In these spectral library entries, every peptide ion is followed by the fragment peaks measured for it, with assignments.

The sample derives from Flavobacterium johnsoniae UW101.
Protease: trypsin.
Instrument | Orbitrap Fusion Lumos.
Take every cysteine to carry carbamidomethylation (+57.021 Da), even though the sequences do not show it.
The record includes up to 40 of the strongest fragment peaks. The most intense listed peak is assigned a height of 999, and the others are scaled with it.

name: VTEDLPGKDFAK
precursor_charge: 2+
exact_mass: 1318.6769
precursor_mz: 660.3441
762.4127/999 (y7)
201.1229/311 (b2)
622.2786/289
445.1920/259 (b4)
990.5247/244 (y9)
173.1279/237 (a2)
346.1244/235 (int(TED))
1119.5664/207 (y10)
872.4173/189
129.1016/186 (y1-H2O)
333.1185/149
610.8118/146 (y11++)
616.3072/146 (int(PGKDFA))
678.3538/143
120.0803/139 (imm. F)
735.3635/138
283.1761/135 (int(PGK))
147.1125/125 (y1)
480.2455/116 (y4)
175.1183/114
438.2539/97 (y8++)
130.0859/97 (y1-NH3)
985.4968/94
183.1124/89 (b2-H2O)
875.4968/88 (y8)
365.2179/85 (y3)
128.1067/81
205.0971/80
1327.4070/78
245.0764/78 (int(ED))
381.7091/78 (y7++)
537.1146/74
203.1016/73
534.8793/69
794.6016/68
690.4764/67
679.3735/67
198.3687/61
389.2393/61
160.6269/56
Probability: 99%

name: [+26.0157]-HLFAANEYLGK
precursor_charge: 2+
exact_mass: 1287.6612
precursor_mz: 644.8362
892.3896/999
164.0812/513 (b1)
277.1651/408 (b2)
204.1336/374 (y2)
809.3934/345 (b7)
129.1017/303 (y1-H2O)
972.4523/280 (b8)
136.0863/246 (a1)
136.0751/241 (imm. Y)
1012.5083/240 (y9)
370.2437/226
187.1431/211
178.2181/207
285.1529/194
566.3029/193 (b5)
480.2833/185 (y4)
120.0801/146 (imm. F)
1006.4279/142
532.2823/140
495.2698/132 (b4)
680.3513/121 (b6)
723.3530/121
249.1709/119 (a2)
471.1749/118
266.9764/116
484.5266/115
147.1127/111 (y1)
247.1314/107
175.1178/107
210.6454/105
244.1653/105
211.9357/103
240.6673/93
155.0812/93
236.6784/92
148.9568/91
130.0853/90 (y1-NH3)
120.1658/88
161.7475/86
132.9919/80
Probability: 85%

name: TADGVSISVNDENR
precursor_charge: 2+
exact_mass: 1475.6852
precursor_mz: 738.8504
1107.5577/999
1033.4908/951 (y9)
833.3755/496 (y7)
946.4600/233 (y8)
243.1086/162
129.1021/135
1189.5840/124 (y11)
647.2740/121 (y5)
746.3492/120 (y6)
226.0820/114
145.0975/113 (a2)
337.1503/107
1016.4713/107 (y9-NH3)
173.0919/107 (b2)
132.0764/106
1235.6573/103
1132.5706/100
416.2156/77
426.2015/76 (b5-H2O)
345.1398/76 (b4)
1257.5183/71
1089.5377/70
1064.2773/68
554.2825/67
602.0567/66
479.6505/66
1164.6227/64
646.4444/62
171.7834/61
201.2084/61
839.1664/61
371.2068/58
175.1189/57 (y1)
135.7950/55
228.8232/55
228.1073/53
188.4577/49
190.1272/48
172.7414/45
148.1680/44
Probability: 99%

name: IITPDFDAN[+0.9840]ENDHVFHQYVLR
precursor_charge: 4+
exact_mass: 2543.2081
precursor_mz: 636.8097
793.3849/999
199.1804/937 (a2)
962.5193/679 (y7)
864.4227/633
872.4186/573 (y14++ isotope)
227.1755/561 (b2)
1060.4818/505 (y17++)
836.3988/420 (y13++)
1028.5627/390
213.0869/376 (int(PD))
871.9191/310 (y14++)
815.4543/277 (y6)
1002.9642/273 (y16++)
929.4291/242 (y15++)
298.1397/236
678.3919/234 (y5)
365.2189/230
714.3610/219 (y11++)
383.2293/219
411.2246/219
550.3361/219 (y4)
1061.5891/216 (y8)
340.1873/209
175.1189/205 (y1)
599.8300/197 (y9++)
215.1389/196 (int(IT))
977.5035/191
778.8854/191 (y12++)
235.1078/190
475.1829/186 (int(PDFD))
524.3076/179
739.6735/178 (y18+++)
1198.6583/172 (y9)
185.0921/159 (int(PD-CO))
249.1232/153
288.2025/141 (y2)
783.3366/136 (b14-NH3++)
1075.5807/134
227.1028/133
314.1341/131 (int(TPD))
Probability: 98%

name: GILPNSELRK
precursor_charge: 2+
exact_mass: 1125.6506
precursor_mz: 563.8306
843.4633/999 (y7)
422.2364/483 (y7++)
173.1277/393
143.1171/212 (a2)
925.3842/202
746.4113/187 (y6)
715.3694/185
171.1120/180 (b2)
632.3694/113 (y5)
478.7782/109 (y8++)
826.4393/81 (y7-NH3)
956.5464/76 (y8)
413.7243/69 (y7-NH3++)
201.1226/64
416.2963/62 (y3)
212.1023/60 (int(PN))
691.2856/59
207.1121/51
129.1015/46 (y1-H2O)
447.2182/43
284.1960/43 (b3)
838.3514/40
239.1745/34
183.1483/33
757.3804/31
618.3179/31
729.3876/31 (y6-NH3)
721.3337/28
697.3599/27 (int(PNSELR))
147.1121/25 (y1)
358.1888/22
120.0800/20
907.3741/20
167.0810/20
288.2018/19
373.7099/19 (y6++)
258.1434/19
413.2297/19 (y7-H2O++)
504.2758/18
428.1761/18 (int(PNSE))
Probability: 99%